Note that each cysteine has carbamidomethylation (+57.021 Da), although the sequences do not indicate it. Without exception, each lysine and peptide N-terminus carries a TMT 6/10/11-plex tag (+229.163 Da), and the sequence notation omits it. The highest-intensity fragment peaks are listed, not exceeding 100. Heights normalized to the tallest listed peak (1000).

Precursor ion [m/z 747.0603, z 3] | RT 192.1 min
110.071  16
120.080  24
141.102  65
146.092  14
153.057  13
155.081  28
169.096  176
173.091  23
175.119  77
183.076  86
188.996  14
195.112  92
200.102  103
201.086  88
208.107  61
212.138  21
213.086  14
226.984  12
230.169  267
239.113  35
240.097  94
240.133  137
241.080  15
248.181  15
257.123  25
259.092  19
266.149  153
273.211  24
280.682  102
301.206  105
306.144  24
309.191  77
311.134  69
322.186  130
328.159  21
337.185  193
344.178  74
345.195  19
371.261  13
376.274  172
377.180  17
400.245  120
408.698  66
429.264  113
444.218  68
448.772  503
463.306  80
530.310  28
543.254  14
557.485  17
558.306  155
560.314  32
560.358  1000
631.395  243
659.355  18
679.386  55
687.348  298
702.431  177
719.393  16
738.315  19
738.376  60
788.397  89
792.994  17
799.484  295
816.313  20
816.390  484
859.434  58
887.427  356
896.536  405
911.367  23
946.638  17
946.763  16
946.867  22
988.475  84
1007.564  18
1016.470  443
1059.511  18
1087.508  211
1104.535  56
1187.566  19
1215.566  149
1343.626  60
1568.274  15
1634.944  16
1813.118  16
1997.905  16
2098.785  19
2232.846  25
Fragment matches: 141.10 -> internal PA-CO, 169.10 -> internal PA, 173.09 -> internal EA-CO, 183.08 -> internal EA-H2O, 195.11 -> internal PP, 200.10 -> internal AQ, 201.09 -> internal EA, 230.17 -> intact tag, 240.13 -> internal PAA, 241.08 -> internal EE-H2O, 257.12 -> internal QQ, 259.09 -> internal EE, 266.15 -> internal PPA, 273.21 -> a1, 280.68 -> y3²⁺, 301.21 -> b1, 328.16 -> internal AQQ, 337.19 -> internal PPAA, 376.27 -> y1, 400.25 -> y6²⁺, 429.26 -> b2, 448.77 -> y7²⁺, 463.31 -> y2, 530.31 -> a3, 558.31 -> b3, 560.36 -> y3, 631.40 -> y4, 659.36 -> a4, 687.35 -> b4, 702.43 -> y5, 788.40 -> a5, 799.48 -> y6, 816.39 -> b5, 859.43 -> a6, 887.43 -> b6, 896.54 -> y7, 988.48 -> a7, 1007.56 -> y8-NH3, 1016.47 -> b7, 1059.51 -> a8, 1087.51 -> b8, 1187.57 -> a9, 1215.57 -> b9, 1343.63 -> b10
Sequence: AQEEEAEAQQPPAAPSK
Match confidence: 99%
Runners-up: nothing close
Chemical formula: C90[13C]8H157N23[15N]2O34; Theoretical neutral mass: 2238.1534 Da; Mass error: +2.5 ppm; Backbone bonds with an ion: 16 of 16; Taxon: Chlamydomonas reinhardtii; Order not fixed by the main ion series: none

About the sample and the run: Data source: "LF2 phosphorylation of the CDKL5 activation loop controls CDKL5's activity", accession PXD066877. Sampled organism(s): Chlamydomonas reinhardtii. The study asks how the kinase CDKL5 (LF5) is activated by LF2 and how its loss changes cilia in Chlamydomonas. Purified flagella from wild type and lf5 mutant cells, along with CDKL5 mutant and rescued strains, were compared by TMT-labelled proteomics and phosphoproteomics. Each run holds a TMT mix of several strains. Recorded for this sample: method: TMT 6-plex, Q Exactive Plus. The protease used was trypsin. For these spectra the fragmentation method was HCD.